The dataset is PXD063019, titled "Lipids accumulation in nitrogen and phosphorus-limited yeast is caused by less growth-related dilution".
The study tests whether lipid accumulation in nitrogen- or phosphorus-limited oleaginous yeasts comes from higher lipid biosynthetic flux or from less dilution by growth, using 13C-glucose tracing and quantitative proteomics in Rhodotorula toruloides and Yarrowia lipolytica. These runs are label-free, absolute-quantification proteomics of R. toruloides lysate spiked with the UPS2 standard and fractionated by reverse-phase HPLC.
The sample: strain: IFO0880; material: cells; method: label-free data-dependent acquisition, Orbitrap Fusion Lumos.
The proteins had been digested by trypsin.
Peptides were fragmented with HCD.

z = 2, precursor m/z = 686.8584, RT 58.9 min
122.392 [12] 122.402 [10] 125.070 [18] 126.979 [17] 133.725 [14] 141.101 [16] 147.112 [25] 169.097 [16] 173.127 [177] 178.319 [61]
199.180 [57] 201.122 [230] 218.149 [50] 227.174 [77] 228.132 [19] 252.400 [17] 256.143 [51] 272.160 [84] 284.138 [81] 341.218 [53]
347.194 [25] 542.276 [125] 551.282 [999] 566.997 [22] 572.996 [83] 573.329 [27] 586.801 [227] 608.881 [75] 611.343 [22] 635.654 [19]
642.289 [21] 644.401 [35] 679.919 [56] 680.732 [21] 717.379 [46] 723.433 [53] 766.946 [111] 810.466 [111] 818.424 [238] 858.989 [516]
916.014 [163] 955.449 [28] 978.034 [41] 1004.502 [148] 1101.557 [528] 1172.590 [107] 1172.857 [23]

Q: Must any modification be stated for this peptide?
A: No.

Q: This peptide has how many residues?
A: Its length is 12 residues.

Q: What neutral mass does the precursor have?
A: 1371.702 Da, which is the difference m/z − 1.00728 multiplied by 2.

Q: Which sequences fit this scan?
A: SLAPWTEQIEAK
Reliability: 99%
Other candidates: none

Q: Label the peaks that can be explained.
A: 141.101 is internal AP-CO, 147.112 is y1, 169.097 is internal AP, 173.127 is a2, 201.122 is b2, 218.149 is y2, 256.143 is internal PW-CO, 272.160 is b3, 284.138 is internal PW, 347.194 is y3, 542.276 is y9-H2O++, 551.282 is y9++, 586.801 is y10++, 642.289 is internal PWTEQ, 717.379 is y6, 818.424 is y7, 1004.502 is y8, 1101.557 is y9, 1172.590 is y10

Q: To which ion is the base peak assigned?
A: Ion y9++ is the peak at m/z 551.282: the last 9 residues (PWTEQIEAK), charge 2+.

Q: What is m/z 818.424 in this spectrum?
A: The ion y7 gives the peak at m/z 818.424; it corresponds to the last 7 residues (TEQIEAK), charge 1+.

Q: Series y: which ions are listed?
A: y1, y2, y3, y6, y7, y8, y9 and y10.

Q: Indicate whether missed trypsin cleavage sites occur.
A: No.